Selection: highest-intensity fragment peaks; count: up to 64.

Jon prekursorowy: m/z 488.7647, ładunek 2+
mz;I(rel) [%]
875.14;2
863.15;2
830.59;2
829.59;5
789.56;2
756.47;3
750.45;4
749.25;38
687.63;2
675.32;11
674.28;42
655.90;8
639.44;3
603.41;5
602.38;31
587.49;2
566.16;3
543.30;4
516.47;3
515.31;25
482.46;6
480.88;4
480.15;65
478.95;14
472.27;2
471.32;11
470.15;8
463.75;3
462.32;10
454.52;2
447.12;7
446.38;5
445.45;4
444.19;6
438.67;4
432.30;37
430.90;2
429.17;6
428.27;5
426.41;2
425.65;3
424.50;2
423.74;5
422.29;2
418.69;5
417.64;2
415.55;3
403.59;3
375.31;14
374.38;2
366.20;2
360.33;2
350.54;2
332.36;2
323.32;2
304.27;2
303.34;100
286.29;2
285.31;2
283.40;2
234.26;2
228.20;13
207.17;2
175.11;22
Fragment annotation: 175.11 y1; 228.20 b2; 286.29 y2-NH3; 303.34 y2; 375.31 b3; 432.30 y7 2+; 444.19 b4-H2O; 462.32 b4; 480.15 precursor-H2O 2+; 515.31 y4; 516.47 y4 M+1; 602.38 y5; 603.41 y5 M+1; 674.28 b6; 675.32 b6 M+1; 749.25 y6; 750.45 y6 M+1
Putative IDs:
* INFSPDKR | 0.99
Modified residues: none
Theoretical neutral mass: 975.5138 Da
Mass error: +1.1 ppm
Intensity explained: 72%
Backbone bonds with an ion: 6 of 7
Protein's organism: Serendipita vermifera

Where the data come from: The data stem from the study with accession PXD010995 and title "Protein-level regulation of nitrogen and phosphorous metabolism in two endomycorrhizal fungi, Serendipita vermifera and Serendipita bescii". The biological material was derived from Serendipita vermifera MAFF 305830. Recorded for this sample: method: 2D LC-MS/MS, LTQ Orbitrap. Proteolysis: trypsin. Expect fragment mass errors of up to 0.5 m/z.